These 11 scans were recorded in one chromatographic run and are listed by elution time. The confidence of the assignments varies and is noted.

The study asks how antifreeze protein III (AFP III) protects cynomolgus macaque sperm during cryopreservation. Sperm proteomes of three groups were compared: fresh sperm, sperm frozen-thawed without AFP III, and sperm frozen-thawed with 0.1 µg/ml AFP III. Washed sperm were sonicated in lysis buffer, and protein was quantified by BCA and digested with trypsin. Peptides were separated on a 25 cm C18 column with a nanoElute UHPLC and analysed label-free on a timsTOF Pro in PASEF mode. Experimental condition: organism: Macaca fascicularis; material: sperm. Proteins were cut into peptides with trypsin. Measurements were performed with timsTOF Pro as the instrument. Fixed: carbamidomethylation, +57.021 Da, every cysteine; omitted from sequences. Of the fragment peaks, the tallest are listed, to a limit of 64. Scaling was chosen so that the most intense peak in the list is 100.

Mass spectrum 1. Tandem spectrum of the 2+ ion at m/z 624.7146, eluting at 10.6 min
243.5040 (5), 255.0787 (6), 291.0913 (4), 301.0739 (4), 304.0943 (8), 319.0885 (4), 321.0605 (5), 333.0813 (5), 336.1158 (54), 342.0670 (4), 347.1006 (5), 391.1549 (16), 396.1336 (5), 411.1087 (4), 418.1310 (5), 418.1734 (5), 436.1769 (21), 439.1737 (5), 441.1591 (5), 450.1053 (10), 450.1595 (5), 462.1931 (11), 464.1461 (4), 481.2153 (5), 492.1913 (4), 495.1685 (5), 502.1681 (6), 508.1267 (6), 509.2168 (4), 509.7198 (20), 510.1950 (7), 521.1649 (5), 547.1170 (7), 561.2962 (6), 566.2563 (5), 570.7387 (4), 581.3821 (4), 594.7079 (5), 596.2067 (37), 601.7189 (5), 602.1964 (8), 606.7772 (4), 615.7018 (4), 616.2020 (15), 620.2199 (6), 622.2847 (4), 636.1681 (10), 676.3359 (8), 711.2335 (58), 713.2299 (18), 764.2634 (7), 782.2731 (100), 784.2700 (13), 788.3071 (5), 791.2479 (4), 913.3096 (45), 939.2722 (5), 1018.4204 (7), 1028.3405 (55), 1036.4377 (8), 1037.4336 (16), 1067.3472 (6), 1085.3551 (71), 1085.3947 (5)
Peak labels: none made
Proposed peptide: unassigned

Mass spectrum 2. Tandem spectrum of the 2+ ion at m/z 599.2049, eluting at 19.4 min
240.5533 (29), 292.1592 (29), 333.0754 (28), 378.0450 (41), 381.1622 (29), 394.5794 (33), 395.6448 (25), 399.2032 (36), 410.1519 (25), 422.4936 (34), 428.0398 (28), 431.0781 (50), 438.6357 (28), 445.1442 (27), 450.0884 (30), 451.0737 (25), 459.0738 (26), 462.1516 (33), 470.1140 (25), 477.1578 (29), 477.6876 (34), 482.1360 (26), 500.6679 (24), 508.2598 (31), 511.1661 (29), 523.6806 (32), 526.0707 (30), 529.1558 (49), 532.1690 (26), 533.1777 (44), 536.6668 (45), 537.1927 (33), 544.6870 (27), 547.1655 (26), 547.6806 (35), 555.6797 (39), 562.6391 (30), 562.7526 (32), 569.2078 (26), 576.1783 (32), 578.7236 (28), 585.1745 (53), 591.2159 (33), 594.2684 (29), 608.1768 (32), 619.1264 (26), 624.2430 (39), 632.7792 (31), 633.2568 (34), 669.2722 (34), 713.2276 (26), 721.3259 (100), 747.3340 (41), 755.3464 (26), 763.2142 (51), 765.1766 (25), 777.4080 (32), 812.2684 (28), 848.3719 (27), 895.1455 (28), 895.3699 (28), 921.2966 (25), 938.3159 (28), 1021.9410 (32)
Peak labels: none made
Proposed peptide: not identified

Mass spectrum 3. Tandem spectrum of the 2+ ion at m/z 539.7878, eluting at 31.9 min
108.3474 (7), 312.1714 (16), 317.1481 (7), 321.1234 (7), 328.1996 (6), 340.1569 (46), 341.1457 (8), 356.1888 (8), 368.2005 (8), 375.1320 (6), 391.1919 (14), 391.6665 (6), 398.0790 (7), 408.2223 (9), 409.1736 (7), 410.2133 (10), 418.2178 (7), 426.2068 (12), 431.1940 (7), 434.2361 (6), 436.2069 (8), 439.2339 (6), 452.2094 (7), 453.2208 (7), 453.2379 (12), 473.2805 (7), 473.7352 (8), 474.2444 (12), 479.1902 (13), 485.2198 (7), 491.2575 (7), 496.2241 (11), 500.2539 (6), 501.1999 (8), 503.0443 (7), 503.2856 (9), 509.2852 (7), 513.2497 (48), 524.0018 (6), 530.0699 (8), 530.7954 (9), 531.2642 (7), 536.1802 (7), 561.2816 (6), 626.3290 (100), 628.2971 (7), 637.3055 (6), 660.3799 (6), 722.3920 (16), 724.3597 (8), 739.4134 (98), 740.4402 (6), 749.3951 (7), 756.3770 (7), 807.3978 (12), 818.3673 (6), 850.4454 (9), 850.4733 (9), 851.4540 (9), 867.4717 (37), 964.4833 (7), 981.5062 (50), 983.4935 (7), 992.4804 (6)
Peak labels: none made
Proposed peptide: none found

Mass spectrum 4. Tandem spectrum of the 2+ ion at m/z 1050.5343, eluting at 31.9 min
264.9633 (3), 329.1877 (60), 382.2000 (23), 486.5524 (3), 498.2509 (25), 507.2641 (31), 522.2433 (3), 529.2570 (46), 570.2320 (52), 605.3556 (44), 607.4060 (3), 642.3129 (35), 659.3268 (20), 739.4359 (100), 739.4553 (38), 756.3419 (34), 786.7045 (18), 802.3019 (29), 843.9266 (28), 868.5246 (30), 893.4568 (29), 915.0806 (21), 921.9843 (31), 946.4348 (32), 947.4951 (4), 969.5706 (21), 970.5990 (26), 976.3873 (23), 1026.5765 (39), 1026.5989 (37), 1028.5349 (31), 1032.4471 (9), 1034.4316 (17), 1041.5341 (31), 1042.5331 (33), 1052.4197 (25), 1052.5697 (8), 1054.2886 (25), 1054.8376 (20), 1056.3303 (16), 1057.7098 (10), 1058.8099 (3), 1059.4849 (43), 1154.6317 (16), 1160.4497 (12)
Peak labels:
329.19,y3
739.46,y7
1154.63,y11
843.93,y17^2
893.46,y18^2
921.98,y19^2
529.26,b6
946.43,b11
756.34,b9-18
1041.53,prec-18^2
Proposed peptide: GSLGVDSASATEGTKPSLLPGR
Estimated confidence: 0.60
Competing matches: nothing close

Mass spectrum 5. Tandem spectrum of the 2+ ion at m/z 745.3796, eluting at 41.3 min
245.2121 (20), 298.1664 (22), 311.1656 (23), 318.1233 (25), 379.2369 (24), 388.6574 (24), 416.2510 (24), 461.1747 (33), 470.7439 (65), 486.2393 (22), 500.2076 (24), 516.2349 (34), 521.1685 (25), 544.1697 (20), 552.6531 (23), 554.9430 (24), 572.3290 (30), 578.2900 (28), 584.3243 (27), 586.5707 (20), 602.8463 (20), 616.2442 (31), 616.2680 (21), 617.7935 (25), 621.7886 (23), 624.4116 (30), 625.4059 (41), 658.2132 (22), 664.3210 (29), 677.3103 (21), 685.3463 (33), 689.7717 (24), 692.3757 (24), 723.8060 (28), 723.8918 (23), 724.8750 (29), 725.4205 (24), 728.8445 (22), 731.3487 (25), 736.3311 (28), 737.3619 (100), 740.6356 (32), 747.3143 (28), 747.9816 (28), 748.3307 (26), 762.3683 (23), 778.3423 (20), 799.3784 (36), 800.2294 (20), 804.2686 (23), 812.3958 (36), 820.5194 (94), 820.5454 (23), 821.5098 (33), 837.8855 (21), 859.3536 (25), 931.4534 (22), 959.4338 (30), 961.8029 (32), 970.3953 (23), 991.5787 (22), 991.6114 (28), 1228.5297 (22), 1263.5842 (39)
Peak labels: none made
Proposed peptide: no confident match

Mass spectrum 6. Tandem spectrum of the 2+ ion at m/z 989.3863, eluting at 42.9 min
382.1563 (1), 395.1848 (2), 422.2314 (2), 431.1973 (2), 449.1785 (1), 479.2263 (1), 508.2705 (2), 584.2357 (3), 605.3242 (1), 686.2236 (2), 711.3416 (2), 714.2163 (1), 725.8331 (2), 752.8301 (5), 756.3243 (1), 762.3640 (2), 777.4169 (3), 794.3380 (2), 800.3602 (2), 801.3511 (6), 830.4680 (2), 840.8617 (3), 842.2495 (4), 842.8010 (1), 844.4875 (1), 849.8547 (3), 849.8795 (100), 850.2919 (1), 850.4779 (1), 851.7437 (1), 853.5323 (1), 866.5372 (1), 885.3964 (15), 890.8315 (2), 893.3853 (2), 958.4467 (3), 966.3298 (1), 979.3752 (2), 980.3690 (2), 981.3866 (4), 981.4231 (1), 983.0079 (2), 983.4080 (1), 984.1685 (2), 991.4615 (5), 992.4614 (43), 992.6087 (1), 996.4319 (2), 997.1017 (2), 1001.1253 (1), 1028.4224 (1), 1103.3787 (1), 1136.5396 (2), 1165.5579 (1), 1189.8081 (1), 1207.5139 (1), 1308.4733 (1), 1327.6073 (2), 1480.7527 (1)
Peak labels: none made
Proposed peptide: no peptide assigned

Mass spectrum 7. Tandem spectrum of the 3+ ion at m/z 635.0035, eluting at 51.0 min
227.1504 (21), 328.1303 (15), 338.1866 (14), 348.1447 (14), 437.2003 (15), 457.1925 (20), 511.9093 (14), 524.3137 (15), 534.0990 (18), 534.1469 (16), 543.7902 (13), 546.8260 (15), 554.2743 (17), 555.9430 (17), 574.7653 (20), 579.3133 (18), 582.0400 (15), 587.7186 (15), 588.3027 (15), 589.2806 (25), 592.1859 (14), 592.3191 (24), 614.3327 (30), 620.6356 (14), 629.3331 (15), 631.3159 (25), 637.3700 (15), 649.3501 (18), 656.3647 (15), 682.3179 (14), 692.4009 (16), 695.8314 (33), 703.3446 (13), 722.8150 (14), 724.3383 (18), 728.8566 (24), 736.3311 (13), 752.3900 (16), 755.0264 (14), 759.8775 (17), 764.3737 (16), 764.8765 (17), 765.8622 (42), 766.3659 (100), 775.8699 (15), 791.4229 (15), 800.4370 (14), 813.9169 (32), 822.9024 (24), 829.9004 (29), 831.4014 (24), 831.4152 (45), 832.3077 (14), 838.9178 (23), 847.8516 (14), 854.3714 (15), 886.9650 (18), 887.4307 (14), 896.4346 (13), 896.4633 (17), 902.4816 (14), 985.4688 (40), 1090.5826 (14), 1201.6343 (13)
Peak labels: none made
Proposed peptide: no peptide assigned

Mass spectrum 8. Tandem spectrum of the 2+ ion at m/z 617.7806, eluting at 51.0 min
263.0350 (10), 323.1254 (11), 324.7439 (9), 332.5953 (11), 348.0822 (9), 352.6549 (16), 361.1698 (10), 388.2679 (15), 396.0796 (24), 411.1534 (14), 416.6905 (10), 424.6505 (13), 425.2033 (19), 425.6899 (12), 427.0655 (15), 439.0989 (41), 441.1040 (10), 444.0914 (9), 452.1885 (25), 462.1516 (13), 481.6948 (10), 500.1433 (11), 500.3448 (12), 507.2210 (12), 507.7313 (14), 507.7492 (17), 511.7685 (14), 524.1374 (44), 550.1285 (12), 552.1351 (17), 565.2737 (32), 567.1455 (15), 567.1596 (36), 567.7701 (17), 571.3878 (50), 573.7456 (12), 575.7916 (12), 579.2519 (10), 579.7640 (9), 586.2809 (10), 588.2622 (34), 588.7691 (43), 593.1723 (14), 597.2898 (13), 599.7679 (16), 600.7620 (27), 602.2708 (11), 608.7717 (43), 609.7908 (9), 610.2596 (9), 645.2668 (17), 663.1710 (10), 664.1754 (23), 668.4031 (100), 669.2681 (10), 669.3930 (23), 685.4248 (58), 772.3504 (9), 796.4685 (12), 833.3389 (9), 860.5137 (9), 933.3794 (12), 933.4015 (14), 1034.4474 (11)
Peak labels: none made
Proposed peptide: none found

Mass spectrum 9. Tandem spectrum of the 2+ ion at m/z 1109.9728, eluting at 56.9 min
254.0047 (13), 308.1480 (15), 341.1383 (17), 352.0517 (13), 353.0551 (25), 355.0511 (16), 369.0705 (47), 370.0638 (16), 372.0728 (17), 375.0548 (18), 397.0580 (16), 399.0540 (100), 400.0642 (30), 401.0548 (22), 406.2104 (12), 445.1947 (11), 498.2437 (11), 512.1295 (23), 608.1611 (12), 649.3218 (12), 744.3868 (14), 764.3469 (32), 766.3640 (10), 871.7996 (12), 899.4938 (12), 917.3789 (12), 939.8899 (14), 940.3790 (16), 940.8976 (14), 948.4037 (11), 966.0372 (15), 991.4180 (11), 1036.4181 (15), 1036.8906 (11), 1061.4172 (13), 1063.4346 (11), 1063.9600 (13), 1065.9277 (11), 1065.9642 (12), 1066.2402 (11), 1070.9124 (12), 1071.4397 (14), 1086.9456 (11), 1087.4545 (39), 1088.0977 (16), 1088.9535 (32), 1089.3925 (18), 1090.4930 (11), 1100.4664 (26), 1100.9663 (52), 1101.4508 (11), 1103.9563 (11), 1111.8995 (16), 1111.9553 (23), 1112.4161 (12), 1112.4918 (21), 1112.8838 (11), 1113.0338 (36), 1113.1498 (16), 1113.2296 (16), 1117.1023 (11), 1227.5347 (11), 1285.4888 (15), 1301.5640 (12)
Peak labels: none made
Proposed peptide: none found

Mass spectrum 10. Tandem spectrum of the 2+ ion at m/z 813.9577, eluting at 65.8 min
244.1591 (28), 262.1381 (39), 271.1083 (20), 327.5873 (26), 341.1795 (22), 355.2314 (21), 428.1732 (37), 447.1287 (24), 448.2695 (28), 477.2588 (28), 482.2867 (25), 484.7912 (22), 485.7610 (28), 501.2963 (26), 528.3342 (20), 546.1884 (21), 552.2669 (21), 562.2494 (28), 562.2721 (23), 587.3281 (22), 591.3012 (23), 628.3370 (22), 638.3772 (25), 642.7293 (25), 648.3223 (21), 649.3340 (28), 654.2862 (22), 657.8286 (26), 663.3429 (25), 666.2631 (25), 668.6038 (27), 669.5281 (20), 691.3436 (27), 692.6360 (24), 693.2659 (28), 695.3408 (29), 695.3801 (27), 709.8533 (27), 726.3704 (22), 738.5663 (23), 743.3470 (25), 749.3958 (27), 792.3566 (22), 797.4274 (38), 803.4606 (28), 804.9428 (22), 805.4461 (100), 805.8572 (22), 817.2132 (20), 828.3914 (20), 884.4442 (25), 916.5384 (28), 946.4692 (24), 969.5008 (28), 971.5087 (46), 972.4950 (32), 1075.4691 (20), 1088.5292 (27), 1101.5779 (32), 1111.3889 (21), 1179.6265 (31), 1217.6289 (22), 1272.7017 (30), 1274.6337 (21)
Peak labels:
803.46,y7
916.54,y8
1272.70,y11
355.23,b3
638.38,y6-18
628.34,y11-17^2
805.45,prec-17^2
Proposed peptide: QLIQNNLFEIGIPK
Estimated confidence: 0.15
Competing matches: LTLGRWERAPLASR selected as M+1, probability 0.15

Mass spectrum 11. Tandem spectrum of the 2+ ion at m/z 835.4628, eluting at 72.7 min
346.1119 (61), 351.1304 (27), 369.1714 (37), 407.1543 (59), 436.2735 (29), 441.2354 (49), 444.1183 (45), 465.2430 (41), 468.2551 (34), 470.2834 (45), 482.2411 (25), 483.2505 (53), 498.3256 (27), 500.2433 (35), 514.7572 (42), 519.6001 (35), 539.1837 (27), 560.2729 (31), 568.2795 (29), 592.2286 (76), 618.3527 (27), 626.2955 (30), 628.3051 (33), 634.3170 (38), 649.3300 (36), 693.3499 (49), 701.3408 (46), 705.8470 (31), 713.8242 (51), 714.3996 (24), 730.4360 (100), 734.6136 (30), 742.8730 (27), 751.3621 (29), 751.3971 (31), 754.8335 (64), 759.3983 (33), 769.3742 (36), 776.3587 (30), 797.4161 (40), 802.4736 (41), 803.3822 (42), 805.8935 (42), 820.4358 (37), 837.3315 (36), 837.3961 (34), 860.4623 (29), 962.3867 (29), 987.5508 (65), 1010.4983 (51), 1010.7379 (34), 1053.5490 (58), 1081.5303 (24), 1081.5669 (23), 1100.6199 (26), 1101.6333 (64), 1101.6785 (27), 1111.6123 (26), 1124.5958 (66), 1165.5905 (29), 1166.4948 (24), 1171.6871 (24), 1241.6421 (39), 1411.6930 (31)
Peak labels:
730.44,y7
987.55,y9
1171.69,y11
1124.60,b11
Proposed peptide: EQGAIALWALAGQTLK
Estimated confidence: 0.25
Competing matches: nothing close